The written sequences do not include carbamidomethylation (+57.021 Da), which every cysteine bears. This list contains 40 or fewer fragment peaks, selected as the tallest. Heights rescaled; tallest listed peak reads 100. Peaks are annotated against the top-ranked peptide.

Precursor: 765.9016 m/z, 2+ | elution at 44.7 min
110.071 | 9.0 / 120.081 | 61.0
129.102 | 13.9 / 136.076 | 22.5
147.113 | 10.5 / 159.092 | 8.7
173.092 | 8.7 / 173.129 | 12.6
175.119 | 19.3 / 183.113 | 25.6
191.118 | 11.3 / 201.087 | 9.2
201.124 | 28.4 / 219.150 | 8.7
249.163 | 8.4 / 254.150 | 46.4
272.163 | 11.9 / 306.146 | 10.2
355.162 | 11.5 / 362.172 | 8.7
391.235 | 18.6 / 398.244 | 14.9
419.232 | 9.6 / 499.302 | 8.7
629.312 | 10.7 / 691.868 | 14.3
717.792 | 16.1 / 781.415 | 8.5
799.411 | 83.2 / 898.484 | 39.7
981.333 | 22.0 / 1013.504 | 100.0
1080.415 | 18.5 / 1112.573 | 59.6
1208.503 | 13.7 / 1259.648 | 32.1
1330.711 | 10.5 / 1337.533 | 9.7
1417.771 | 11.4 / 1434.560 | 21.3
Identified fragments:
- 1013.504: y8+
- 799.411: y6+
- 120.081: immonium F
- 1112.573: y9+
- 254.150: b3-H2O+
- 898.484: y7+
- 1259.648: y10+
- 201.124: b2+
- 183.113: b2-H2O+
- 136.076: immonium Y
- 175.119: y1+
- 391.235: a4+
- 173.129: a2+
- 272.163: b3+
- 629.312: y4+
- 306.146: internal SAF
- 419.232: b4+
- 362.172: internal FVD
Candidate sequences:
- LSAFVDVGLYQYR: 0.99
Modifications: none; Molecular formula: C72H107N17O20; Theoretical neutral mass: 1529.7878 Da; Share of listed intensity explained: 69%; Taxon: Homo sapiens

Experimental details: Biological source: Homo sapiens. Digestion was done with trypsin. Fragmentation = HCD.